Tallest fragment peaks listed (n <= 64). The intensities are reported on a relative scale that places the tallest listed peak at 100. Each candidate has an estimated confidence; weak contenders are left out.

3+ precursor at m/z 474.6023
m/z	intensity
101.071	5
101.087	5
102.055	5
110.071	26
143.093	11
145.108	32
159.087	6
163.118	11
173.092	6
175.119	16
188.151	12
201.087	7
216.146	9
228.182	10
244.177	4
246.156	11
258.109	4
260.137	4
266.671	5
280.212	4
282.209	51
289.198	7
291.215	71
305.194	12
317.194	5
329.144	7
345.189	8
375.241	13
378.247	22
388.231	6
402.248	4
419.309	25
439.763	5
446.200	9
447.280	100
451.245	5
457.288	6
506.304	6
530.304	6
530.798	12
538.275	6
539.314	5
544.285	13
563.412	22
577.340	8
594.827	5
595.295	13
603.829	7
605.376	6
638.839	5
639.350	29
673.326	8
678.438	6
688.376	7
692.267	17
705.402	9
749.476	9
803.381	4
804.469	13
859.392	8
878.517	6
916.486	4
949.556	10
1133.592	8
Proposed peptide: (itraq4)-AEQAEADK(itraq4)K(itraq4) (firm)
Precursor mass error: -2.6 ppm
Share of listed intensity explained: 42%
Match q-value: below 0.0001
Precursor neutral mass: 1420.785 Da
Labelled peaks: 291.215 is y1; 282.209 is y2 2+; 145.108 is tag ion; 563.412 is y2; 375.241 is y4 2+; 544.285 is b4; 188.151 is a1; 530.798 is y7-NH3 2+; 949.556 is y6; 216.146 is b1; 749.476 is y4; 673.326 is b5; 859.392 is b7; 345.189 is b2; 603.829 is y8 2+; 329.144 is int EQA; 878.517 is y5; 678.438 is y3; 530.304 is y7-H2O 2+; 317.194 is a2; 594.827 is y8-H2O 2+; 101.071 is immonium Q; 102.055 is immonium E; 439.763 is y5 2+; 539.314 is y7 2+

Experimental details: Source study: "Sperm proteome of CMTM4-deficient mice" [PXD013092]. Sample source (organism): Mus musculus. enzyme=trypsin. The measurements were made on Q Exactive.